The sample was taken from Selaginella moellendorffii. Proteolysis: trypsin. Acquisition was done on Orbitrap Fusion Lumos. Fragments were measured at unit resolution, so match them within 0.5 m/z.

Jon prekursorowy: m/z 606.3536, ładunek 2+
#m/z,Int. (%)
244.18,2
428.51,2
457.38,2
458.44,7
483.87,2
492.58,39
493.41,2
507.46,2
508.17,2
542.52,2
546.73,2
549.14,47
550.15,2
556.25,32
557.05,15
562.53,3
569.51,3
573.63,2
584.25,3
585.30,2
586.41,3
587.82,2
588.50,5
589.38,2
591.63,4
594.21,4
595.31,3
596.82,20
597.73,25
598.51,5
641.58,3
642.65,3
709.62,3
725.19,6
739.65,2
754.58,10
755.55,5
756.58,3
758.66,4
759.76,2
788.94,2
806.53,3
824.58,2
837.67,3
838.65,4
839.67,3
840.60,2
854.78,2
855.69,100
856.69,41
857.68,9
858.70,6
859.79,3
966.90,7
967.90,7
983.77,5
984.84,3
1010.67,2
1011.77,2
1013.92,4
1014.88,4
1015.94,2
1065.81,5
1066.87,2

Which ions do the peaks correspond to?
y4 (458.44), y5 (573.63), y7 (758.66), y8 (855.69), y9 (983.77), y9++ (492.58), y10++ (549.14), b7 (754.58), b10 (1065.81), y8-H2O (837.67), y8-NH3 (838.65), precursor-H2O++ (597.73), b7 M+1 (755.55), y7 M+1 (759.76), y8 M+1 (856.69), y9 M+1 (984.84), b10 M+1 (1066.87)

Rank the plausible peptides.
DIKPGQDVLVK, almost certain, 99%

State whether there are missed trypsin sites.
No site was missed.

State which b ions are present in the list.
b7 and b10.

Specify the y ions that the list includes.
y4, y5, y7, y8, y9 and y10.

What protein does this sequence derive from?
Aconitate hydratase (SELMODRAFT_133937, D8T7Z2), residues 858 to 868.